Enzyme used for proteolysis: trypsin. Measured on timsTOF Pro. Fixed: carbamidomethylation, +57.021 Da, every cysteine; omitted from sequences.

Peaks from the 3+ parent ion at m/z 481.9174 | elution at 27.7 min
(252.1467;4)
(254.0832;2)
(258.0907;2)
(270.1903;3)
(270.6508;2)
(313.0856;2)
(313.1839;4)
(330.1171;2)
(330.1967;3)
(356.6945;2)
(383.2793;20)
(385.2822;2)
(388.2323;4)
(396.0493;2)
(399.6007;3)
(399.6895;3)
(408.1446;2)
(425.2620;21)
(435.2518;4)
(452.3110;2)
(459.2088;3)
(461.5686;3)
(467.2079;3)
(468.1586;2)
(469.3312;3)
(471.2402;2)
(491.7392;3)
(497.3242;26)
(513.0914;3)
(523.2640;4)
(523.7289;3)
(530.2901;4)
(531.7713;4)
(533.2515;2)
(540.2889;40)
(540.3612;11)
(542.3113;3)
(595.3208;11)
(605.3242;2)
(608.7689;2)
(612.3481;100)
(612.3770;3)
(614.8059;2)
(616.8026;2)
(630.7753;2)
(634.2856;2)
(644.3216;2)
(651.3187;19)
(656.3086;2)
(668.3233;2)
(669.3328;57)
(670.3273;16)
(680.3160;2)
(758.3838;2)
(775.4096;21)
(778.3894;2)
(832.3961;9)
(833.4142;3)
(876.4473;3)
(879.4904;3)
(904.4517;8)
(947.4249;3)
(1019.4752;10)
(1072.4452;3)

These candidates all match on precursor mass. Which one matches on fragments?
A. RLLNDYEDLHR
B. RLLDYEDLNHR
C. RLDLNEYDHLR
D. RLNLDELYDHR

The answer is A.

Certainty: firm, 99%
Assigned peaks: b5+ (612.3481) | y5+ (669.3328) | y4+ (540.2889) | b4+ (497.3242) | y3+ (425.2620) | b6+ (775.4096) | b3+ (383.2793) | y5-H2O+ (651.3187) | b5-NH3+ (595.3208) | b8+ (1019.4752) | y6+ (832.3961) | b7+ (904.4517) | y4-NH3+ (523.2640) | b2+ (270.1903) | y7+ (947.4249) | y4++ (270.6508) | y10++ (644.3216) | b6-NH3+ (758.3838)